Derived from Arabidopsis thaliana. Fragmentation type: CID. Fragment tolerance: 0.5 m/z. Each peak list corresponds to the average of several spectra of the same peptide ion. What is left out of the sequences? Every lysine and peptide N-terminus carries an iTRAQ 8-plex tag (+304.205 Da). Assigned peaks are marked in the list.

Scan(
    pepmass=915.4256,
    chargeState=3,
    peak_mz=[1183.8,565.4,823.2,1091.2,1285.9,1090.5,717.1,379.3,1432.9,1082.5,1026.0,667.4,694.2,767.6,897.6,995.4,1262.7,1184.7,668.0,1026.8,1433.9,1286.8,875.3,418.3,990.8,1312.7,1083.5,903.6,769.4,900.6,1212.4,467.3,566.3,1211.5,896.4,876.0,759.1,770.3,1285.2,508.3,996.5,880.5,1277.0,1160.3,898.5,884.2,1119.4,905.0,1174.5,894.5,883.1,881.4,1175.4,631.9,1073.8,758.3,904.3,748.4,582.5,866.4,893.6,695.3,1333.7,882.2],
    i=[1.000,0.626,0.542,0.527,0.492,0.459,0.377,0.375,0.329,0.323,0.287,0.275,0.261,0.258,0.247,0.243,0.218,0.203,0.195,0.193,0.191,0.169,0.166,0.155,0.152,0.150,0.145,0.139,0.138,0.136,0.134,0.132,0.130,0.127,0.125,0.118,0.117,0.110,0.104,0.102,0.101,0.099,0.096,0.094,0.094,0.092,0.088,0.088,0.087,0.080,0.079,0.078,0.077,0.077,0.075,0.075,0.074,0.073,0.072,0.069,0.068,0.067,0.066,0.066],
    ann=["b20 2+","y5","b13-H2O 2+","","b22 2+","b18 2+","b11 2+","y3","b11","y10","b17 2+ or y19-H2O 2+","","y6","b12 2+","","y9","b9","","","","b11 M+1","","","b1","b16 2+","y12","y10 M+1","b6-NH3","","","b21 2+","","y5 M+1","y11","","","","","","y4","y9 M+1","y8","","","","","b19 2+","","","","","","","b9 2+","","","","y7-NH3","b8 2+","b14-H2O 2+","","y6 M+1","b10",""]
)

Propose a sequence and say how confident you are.
ISGNM(+15.99)PNEVAVTESDDAEGEGFR
Confidence: confident

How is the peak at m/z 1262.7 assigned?
The peak at m/z 1262.7 is the ion b9, which here means the first 9 residues (ISGNMPNEV), charge 1+.